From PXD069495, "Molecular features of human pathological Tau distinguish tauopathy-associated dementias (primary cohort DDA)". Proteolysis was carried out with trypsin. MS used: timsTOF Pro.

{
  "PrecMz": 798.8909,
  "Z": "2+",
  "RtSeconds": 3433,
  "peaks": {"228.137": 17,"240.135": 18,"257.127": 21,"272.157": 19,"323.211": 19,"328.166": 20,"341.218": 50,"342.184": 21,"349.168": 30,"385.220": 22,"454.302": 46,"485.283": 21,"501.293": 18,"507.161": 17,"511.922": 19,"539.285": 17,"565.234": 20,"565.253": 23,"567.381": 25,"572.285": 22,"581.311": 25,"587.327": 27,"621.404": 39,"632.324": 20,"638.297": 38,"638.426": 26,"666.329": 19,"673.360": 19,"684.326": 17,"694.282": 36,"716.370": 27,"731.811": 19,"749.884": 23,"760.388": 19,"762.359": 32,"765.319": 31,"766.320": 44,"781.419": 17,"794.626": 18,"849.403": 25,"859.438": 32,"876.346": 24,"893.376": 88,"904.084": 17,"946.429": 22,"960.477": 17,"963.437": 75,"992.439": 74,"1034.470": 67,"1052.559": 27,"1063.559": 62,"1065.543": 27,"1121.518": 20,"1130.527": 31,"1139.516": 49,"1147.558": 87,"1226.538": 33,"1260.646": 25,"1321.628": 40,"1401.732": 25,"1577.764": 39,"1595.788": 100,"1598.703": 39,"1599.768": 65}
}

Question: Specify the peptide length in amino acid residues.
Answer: Length: 14 residues.

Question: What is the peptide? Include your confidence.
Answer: TLGVSFVQAESEC(pam)R
Chance of being right: 99%
Other possibilities: none

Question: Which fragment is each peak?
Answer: 272.157 -> b3, 349.168 -> y2, 565.234 -> y4, 587.327 -> b6-H2O, 694.282 -> y5, 765.319 -> y6, 876.346 -> y7-NH3, 893.376 -> y7, 992.439 -> y8, 1121.518 -> y9-H2O, 1139.516 -> y9, 1226.538 -> y10